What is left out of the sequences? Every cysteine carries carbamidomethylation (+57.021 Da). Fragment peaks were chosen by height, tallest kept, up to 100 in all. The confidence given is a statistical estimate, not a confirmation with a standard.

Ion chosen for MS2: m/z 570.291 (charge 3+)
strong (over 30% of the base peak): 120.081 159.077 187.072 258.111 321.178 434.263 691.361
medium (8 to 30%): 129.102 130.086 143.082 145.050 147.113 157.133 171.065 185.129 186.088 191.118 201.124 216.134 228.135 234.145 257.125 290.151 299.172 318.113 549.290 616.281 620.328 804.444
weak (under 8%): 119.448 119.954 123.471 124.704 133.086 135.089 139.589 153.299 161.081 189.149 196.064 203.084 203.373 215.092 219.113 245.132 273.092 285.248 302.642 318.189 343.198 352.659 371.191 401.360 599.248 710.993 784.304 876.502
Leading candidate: DAMLNAAFALAADISSK (0.99)
Modifications: none
Chemical formula: C74H121N19O25S
Calculated mass: 1707.8502 Da
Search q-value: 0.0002
Protein: Delta(3,5)-Delta(2,4)-dienoyl-CoA isomerase, mitochondrial (Ech1, O35459)
Protein positions: 250-266
Neutral mass: 1707.851 Da
Residues whose order the peaks leave open: D1-A2, L4-A6, A7-A9
Labelled peaks: 147.113: y1+, 234.145: y2+, 321.178: y3+, 434.263: y4+, 549.290: y5+, 620.328: y6+, 691.361: y7+, 804.444: y8+, 187.072: b2+, 318.113: b3+, 616.281: b6+, 129.102: y1-H2O+, 130.086: y1-NH3+, 216.134: y2-H2O+, 599.248: b6-NH3+, 159.077: a2+, 143.082: AA internal, 157.133: AL-CO internal, 185.129: AL internal, 186.088: NA internal, 191.118: AF-CO internal, 201.124: IS internal, 203.084: AM internal, 219.113: AF internal, 228.135: LN internal, 245.132: ML internal, 257.125: NAA internal, 258.111: AAD internal, 290.151: AAF internal, 299.172: LNA internal, 371.191: LAAD internal, 120.081: Imm-F

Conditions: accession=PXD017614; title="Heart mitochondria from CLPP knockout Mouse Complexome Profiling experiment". The sample was obtained from Mus musculus. Sample conditions: material: heart mitochondria; extract: digitonin, BN-PAGE gel slices. The protease here was trypsin. Spectrometer: Q Exactive. Fragments with a clear isotope pattern were recalculated as singly charged ions.